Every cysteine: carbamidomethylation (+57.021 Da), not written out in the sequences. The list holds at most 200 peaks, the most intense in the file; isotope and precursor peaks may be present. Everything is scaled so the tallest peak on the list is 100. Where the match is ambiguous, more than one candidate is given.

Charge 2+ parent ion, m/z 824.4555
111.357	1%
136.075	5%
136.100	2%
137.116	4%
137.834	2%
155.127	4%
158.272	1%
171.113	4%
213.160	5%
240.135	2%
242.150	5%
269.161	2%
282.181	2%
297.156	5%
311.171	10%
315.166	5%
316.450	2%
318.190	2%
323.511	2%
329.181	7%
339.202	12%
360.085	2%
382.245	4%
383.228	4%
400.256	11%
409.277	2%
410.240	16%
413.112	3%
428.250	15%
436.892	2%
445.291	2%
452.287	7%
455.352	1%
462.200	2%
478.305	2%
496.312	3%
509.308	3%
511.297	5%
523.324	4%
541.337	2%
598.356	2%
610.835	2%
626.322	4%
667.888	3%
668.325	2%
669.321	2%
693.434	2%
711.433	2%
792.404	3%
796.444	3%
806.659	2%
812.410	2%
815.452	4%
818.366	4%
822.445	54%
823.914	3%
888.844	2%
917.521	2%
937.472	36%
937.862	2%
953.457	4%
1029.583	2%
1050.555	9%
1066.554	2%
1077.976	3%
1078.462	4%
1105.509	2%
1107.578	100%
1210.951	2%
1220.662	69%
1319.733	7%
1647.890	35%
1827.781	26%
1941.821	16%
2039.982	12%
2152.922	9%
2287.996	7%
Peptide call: LGASVIGIDPVDENIK[Label:13C(6)15N(2)]
ID confidence: 99%
Modified residues: a heavy SILAC label on K16
Molecular formula: C66[13C]6H122N16[15N]2O25
Monoisotopic mass: 1646.8971 Da
Share of listed intensity explained: 64%
Bond coverage: 11 of 15
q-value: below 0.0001
Protein: Ubiquinone biosynthesis O-methyltransferase, mitochondrial (COQ3, Q9NZJ6)
Protein's organism: Homo sapiens
Measured neutral mass: 1646.896 Da
Residues whose order the peaks leave open: L1-G2, P10-V11, E13-I15
Annotation: 155.13: y1 | 511.30: y4 | 626.32: y5 | 822.45: y7 | 937.47: y8 | 1050.56: y9 | 1107.58: y10 | 1220.66: y11 | 610.84: y11²⁺ | 1319.73: y12 | 171.11: b2 | 242.15: b3 | 329.18: b4 | 428.25: b5 | 541.34: b6 | 598.36: b7 | 711.43: b8 | 137.12: y1-H2O | 311.17: b4-H2O | 410.24: b5-H2O | 523.32: b6-H2O | 693.43: b8-H2O | 400.26: a5 | 815.45: parent-H2O²⁺ | 213.16: int. VI | 315.17: int. GASV | 668.33: int. PVDENI

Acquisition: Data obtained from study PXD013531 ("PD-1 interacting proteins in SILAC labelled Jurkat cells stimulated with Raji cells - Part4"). Sample organism: Homo sapiens. Conditions of this sample: strain: Jurkat T cells with heavy-labelled Raji B cells; material: PD-1-OST affinity-purified complexes from cell lysate; extract: Strep-Tactin affinity purification. The digesting enzyme was trypsin. Tandem mass spectra were obtained on Orbitrap Fusion Lumos. Note that fragments of known charge are reported as if singly charged.